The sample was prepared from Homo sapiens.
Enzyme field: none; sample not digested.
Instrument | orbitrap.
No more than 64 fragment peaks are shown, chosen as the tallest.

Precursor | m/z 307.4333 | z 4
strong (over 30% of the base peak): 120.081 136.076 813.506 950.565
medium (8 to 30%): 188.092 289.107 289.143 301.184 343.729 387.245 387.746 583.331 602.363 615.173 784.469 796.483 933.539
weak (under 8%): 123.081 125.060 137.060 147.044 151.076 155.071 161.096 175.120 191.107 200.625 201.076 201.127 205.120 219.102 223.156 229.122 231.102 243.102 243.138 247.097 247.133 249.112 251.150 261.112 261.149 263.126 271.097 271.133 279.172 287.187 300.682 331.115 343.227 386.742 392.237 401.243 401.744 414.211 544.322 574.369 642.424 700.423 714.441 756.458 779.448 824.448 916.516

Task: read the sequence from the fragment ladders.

Since the precursor at m/z 307.4333 has charge 4+, its neutral mass is 1225.704 Da.

y series, C-terminal residue first, counted from water plus a proton (19.018):
y1 175.120: +156.102 = R
y? 544.322: +369.202 = an open gap
y? 700.423: +156.101 = R
y? 813.506: +113.083 = L/I
y? 950.565: +137.059 = H
Step from the final y ion to the whole peptide (MH+): 276.15 = tentatively L/I + Y, order unknown

b ions, from the N-terminus, starting at a proton (1.007):
b? 414.211: +413.204 = an open gap
b? 796.483: +382.272 = an open gap
Delta mass, final b ion to full peptide (MH+ minus water): 412.22 = an open gap

The complement of y 544.322 lies 113.09 from b 796.483: L/I
The complement of y 175.120 lies 256.12 from b 796.483: a gap consistent with Q + Q

What the steps support is [276.15 Da]HLRL[256.12 Da]R; they leave the rest open. I and L are not distinguished.

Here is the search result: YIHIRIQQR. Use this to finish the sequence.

276.15 = YI (calculated 276.147)
256.12 = QQ (calculated 256.117)
Whole peptide: calculated 1225.704 Da, measured 1225.704.

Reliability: very strong, 99%
Fragment annotation: 136.076: Imm-Y, 175.120: y1, 414.211: b3, 544.322: y4, 700.423: y5, 796.483: b6, 813.506: y6, 933.539: y7-NH3, 950.565: y7